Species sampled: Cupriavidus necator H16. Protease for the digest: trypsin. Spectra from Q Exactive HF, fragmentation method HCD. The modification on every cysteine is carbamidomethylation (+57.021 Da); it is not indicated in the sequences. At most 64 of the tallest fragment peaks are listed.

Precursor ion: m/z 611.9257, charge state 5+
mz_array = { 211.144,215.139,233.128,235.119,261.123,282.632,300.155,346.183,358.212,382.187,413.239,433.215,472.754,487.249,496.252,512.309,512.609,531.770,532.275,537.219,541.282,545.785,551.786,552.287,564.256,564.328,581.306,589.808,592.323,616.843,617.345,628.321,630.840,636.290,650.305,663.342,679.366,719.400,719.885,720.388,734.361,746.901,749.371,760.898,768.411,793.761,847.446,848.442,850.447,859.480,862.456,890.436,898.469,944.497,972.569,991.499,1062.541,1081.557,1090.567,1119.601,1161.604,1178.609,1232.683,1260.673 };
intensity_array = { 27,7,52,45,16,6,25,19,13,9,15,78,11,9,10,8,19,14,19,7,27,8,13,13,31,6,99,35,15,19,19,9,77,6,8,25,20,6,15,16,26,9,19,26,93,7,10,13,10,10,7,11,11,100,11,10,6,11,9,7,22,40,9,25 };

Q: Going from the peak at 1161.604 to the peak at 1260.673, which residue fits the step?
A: Delta = 99.069; match: valine (V) (residue mass 99.068).

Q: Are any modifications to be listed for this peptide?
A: Nope.

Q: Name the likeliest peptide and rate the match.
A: VAEIVIHFHDVPYPLFPHPLGIMSGNR 99%

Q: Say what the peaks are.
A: y9 = 944.497, b10++ = 581.306, y14++ = 768.411, y4 = 433.215, b11++ = 630.840, internal PY-CO = 233.128, internal PH = 235.119, y11 = 1178.609, y11++ = 589.808, y5 = 564.256, y10++ = 541.282, internal PL = 211.144, y7 = 734.361, b13++ = 760.898, b11 = 1260.673, b3 = 300.155, y12++ = 663.342, b10 = 1161.604, b12++ = 679.366, y14+++ = 512.609, y10-H2O++ = 532.275, y3 = 346.183, internal PY = 261.123, y13++ isotope = 720.388, y13++ = 719.885, internal PLFPH = 592.323, b4 = 413.239, internal PLF = 358.212, y9++ = 472.754, y10 = 1081.557, y16++ = 898.469, y8 = 847.446, a11 = 1232.683, internal FPH = 382.187, b5 = 512.309, b21+++ = 793.761, internal HFHD = 537.219, y5++ = 282.632

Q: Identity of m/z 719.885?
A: At m/z 719.885: y13++, corresponding to the last 13 residues (LFPHPLGIMSGNR), charge 2+.

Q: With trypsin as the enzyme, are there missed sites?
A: No site was missed.